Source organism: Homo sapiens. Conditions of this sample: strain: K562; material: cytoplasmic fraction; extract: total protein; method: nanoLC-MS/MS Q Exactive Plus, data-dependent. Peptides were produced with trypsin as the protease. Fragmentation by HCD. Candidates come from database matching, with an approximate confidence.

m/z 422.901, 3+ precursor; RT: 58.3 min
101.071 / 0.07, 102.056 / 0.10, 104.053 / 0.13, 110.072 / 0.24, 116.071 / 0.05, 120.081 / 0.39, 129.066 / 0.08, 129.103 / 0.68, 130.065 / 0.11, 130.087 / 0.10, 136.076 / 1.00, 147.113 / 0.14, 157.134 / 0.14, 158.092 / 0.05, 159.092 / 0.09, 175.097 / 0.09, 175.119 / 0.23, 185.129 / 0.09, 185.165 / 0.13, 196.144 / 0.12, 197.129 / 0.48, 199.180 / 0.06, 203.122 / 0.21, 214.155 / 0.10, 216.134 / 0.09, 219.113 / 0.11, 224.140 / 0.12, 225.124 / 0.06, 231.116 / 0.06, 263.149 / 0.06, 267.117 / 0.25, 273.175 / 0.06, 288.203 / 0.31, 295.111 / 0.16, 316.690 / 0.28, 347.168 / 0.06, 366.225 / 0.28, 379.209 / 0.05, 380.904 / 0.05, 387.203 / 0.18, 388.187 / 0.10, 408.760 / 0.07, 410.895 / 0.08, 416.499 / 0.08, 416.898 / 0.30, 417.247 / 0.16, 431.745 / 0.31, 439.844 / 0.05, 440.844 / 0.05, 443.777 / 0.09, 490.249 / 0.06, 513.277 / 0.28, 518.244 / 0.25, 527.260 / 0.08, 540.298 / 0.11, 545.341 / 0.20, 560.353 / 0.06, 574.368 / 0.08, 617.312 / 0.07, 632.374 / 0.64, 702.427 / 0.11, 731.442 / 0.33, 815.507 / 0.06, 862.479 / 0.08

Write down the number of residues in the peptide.
Residue count: 10.

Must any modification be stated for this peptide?
No reportable modification.

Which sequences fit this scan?
QLYMVSKELR, 99%

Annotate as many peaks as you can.
a1	101.071
immonium E	102.056
immonium M	104.053
immonium Y	136.076
y1-NH3	158.092
y1	175.119
int MV-CO	203.122
a2	214.155
int SK	216.134
b2-H2O	224.140
b2-NH3	225.124
int MV	231.116
int YM-CO	267.117
y4++	273.175
y2	288.203
int YM	295.111
y5++	316.690
y6++	366.225
b3-H2O	387.203
b3-NH3	388.187
precursor-H2O+++	416.898
y3	417.247
y7++	431.745
b8++	490.249
y8++	513.277
b4-H2O	518.244
y4	545.341
b5-H2O	617.312
y5	632.374
y6	731.442
y7	862.479